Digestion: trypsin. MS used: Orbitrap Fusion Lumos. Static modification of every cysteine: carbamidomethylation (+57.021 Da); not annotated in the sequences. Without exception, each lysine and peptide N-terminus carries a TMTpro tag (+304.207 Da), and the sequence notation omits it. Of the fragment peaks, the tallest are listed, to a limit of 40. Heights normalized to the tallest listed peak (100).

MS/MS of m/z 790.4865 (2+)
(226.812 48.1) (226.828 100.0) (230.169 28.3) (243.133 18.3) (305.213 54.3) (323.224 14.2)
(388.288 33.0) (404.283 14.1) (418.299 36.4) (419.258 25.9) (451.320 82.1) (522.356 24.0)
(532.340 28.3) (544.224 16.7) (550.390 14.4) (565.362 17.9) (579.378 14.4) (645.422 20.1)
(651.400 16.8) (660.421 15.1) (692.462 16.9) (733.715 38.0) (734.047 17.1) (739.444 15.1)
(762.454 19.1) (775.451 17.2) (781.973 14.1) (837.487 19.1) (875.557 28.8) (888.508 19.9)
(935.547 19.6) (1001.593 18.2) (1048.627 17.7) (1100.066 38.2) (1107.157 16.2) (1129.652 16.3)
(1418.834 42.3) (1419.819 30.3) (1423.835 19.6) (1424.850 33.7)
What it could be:
#1 NILNELQK (99%)
PTMs: only the fixed ones
Calculated monoisotopic mass: 1578.9590 Da
Explained intensity: 32%
Identified fragments:
* 305.213 = cleaved tag
* 419.258 = b1
* 451.320 = y1
* 532.340 = b2
* 579.378 = y2
* 645.422 = b3
* 692.462 = y3
* 781.973 = p-NH3 2+
* 888.508 = b5
* 935.547 = y5
* 1001.593 = b6
* 1048.627 = y6
* 1129.652 = b7